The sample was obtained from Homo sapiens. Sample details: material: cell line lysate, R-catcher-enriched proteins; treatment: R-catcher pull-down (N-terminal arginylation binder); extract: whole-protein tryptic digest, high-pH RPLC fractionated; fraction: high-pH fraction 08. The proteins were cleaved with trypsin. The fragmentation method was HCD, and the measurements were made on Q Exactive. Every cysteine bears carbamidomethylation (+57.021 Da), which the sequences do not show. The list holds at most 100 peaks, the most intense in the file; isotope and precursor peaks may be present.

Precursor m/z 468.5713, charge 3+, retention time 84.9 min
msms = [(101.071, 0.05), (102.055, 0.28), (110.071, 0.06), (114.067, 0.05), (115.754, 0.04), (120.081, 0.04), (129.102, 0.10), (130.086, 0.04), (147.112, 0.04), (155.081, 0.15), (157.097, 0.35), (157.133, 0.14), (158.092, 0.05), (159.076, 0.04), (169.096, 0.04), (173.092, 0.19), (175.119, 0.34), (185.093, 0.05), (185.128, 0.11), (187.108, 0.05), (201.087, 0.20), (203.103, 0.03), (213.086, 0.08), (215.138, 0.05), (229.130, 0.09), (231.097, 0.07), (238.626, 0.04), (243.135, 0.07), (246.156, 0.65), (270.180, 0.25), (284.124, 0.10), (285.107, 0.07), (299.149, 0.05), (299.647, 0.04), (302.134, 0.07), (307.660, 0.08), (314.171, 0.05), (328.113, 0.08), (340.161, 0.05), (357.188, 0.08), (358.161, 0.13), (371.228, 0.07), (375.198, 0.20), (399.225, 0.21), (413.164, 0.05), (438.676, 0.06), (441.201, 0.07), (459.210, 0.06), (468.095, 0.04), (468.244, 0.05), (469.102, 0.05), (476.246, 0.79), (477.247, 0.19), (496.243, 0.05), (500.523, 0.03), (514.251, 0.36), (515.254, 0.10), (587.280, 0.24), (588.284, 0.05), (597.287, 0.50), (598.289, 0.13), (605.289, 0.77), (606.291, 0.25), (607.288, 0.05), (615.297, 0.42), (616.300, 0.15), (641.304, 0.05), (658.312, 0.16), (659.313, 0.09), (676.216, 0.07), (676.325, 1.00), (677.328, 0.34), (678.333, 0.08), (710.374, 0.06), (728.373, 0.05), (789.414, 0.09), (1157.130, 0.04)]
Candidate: unknown
Neutral mass: 1402.692 Da